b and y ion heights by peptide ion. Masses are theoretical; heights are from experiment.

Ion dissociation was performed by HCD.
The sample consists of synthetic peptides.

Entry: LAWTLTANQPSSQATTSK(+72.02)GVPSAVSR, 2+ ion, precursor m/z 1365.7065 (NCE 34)
175.12 15 y1
262.15 11 y2
472.26 11 b4
616.34 100 y6
715.41 9 y7
772.43 28 y8
1059.58 11 y10
1731.89 26 y17

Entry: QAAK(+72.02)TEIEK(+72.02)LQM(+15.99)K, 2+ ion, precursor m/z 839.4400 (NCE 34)
147.11 69 y1
200.10 83 b2
271.14 100 b3
294.15 56 y2
422.21 31 y3
471.26 26 b4
535.29 36 y4
735.41 40 y5
864.45 61 y6
977.53 42 y7
1106.58 54 y8
1207.62 76 y9
1407.74 23 y10
1478.78 34 y11

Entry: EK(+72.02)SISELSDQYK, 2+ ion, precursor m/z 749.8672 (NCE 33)
147.11 68 y1
310.18 8 y2
330.17 42 b2
417.20 22 b3
438.23 14 y3
530.28 5 b4
553.26 9 y4
640.29 36 y5
753.38 28 y6
882.42 35 y7
969.45 100 y8
1082.54 32 y9
1169.57 76 y10

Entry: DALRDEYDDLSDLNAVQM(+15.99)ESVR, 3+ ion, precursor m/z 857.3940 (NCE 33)
175.12 21 y1
187.07 5 b2
274.19 7 y2
300.16 2 b3
361.22 14 y3
383.18 4 y6++
432.72 3 y7++
456.26 4 b4
490.26 15 y4
547.23 14 b9++
571.28 5 b5
603.77 5 b10++
637.30 22 y5
647.28 5 b11++
700.33 13 b6
704.80 2 b12++
761.34 3 b13++
765.36 58 y6
853.88 15 b15++
863.39 15 b7
864.42 38 y7
935.46 26 y8
978.42 27 b8
1049.50 28 y9
1093.44 100 b9
1162.59 5 y10
1206.53 23 b10
1277.62 6 y11
1293.56 12 b11
1364.65 4 y12
1408.59 65 b12
1521.67 6 b13
1635.71 4 b14
1706.75 3 b15

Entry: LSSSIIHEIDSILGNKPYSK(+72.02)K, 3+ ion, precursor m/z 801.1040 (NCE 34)
147.11 15 y1
201.12 18 b2
288.16 13 b3
347.23 16 y2
375.19 12 b4
411.74 5 y6++
434.26 15 y3
488.27 20 b5
497.27 10 y8++
553.81 14 y9++
597.32 10 y4
694.38 100 y5
711.39 4 y12++
733.40 4 b14++
738.41 6 b7
767.93 5 y13++
790.42 8 b15++
822.47 13 y6
832.45 14 y14++
867.46 16 b8
900.98 27 y15++
936.51 11 y7
957.52 14 y16++
980.54 13 b9
993.54 54 y8
1095.57 14 b10
1101.09 10 y19++
1106.62 33 y9
1144.61 5 y20++
1182.60 28 b11
1295.68 18 b12
1306.74 9 y11
1408.77 4 b13
1421.76 7 y12
1534.85 10 y13
1579.83 5 b15

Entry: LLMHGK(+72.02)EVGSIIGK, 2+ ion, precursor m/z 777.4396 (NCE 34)
147.11 26 y1
204.13 100 y2
227.18 33 b2
317.22 59 y3
430.30 9 y4
441.23 4 b7++
490.77 3 b8++
495.27 17 b4
517.33 7 y5
519.28 4 b9++
552.30 9 b5
562.79 8 b10++
574.36 17 y6
598.84 56 y11++
664.36 26 y12++
673.42 12 y7
720.90 7 y13++
752.41 20 b6
802.47 12 y8
881.45 36 b7
980.52 29 b8
1002.58 9 y9
1037.54 18 b9
1059.60 57 y10
1124.58 56 b10
1196.66 26 y11
1237.66 29 b11
1327.70 11 y12
1350.74 18 b12
1407.77 4 b13

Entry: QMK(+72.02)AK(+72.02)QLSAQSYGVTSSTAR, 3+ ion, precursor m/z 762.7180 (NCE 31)
175.12 17 y1
246.16 10 y2
260.11 3 b2
311.66 1 y6++
347.20 3 y3
366.19 17 b5++
389.71 2 y8++
430.22 21 b6++
434.24 17 y4
460.22 14 b3
471.24 4 y9++
486.76 10 b7++
521.27 47 y5
530.28 22 b8++
531.26 22 b4
565.80 2 b9++
622.32 70 y6
673.34 9 b11++
714.36 11 y14++
721.38 34 y7
731.38 33 b5
778.39 100 y15++
778.41 100 y8
783.39 1 b13++
859.43 30 b6
913.97 1 y17++
941.47 54 y9
970.48 1 b17++
972.52 14 b7
1028.50 67 y10
1059.55 9 b8
1130.59 2 b9
1156.56 31 y11
1227.60 9 y12
1314.63 10 y13
1345.68 3 b11
1427.71 1 y14

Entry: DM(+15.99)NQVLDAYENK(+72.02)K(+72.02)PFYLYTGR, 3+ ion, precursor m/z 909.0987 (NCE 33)
175.12 6 y1
232.14 4 y2
263.07 7 b2
333.19 6 y3
377.11 3 b3
496.25 10 y4
505.17 10 b4
508.76 3 y8++
604.24 8 b5
608.82 2 y9++
609.34 10 y5
717.32 2 b6
772.40 13 y6
832.35 2 b7
855.39 1 b13++
903.39 3 b8
919.47 8 y7
1016.52 100 y8
1066.45 2 b9
1195.49 1 b10
1216.64 16 y9
1309.54 1 b11
1416.75 3 y10
1509.65 2 b12
1530.80 3 y11
1659.84 1 y12

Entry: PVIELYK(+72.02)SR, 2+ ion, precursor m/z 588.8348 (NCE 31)
175.12 15 y1
197.13 100 b2
262.15 14 y2
310.21 17 b3
369.71 1 y5++
439.26 17 b4
462.27 10 y3
490.77 1 y7++
540.31 1 y8++
552.34 3 b5
625.33 33 y4
715.40 1 b6
738.41 40 y5
867.46 60 y6
915.52 1 b7
980.54 98 y7
1079.61 24 y8

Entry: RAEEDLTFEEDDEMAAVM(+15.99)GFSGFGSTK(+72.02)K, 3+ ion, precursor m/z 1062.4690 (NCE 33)
147.11 37 y1
347.23 30 y2
448.28 30 y3
535.31 24 y4
592.33 72 y5
601.26 40 b5
714.34 38 b6
725.80 24 b12++
739.40 23 y6
790.32 52 b13++
796.42 58 y7
815.39 69 b7
855.84 18 b14++
883.45 61 y8
962.46 73 b8
1030.52 12 y9
1087.54 100 y10
1091.50 67 b9
1220.54 45 b10
1234.58 70 y11
1333.65 31 y12
1404.68 28 y13
1450.60 30 b12
1579.64 46 b13

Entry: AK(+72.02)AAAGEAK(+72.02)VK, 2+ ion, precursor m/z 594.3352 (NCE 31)
147.11 100 y1
272.16 20 b2
343.20 11 b3
414.23 6 b4
446.30 4 y3
471.75 1 b9++
517.33 3 y4
542.29 3 b6
558.82 3 y10++
646.38 1 y5
671.34 2 b7
703.40 6 y6
774.44 8 y7
845.47 7 y8
916.51 21 y9

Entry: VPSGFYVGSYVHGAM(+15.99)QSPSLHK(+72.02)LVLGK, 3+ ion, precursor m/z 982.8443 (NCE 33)
147.11 59 y1
197.13 100 b2
204.13 81 y2
317.22 57 y3
416.29 79 y4
651.31 72 b6
1163.71 76 y10

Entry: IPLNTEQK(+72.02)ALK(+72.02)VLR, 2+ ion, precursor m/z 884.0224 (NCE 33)
175.12 70 y1
211.14 84 b2
288.20 28 y2
324.23 11 b3
387.27 38 y3
438.27 10 b4
539.32 20 b5
587.39 35 y4
668.36 5 b6
700.47 34 y5
771.51 71 y6
827.48 80 y13++
971.62 65 y7
1067.57 10 b9
1099.68 93 y8
1228.73 80 y9
1329.77 85 y10
1443.82 100 y11
1556.90 59 y12
1653.95 15 y13

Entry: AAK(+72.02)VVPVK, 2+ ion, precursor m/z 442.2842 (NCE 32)
143.08 33 b2
147.11 35 y1
246.18 6 y2
271.17 1 b5++
319.70 1 b6++
343.20 52 b3
343.23 100 y3
371.25 39 y6++
406.77 19 y7++
442.30 67 y4
541.33 10 b5
541.37 46 y5
638.39 3 b6
737.46 1 b7
741.49 36 y6
812.52 6 y7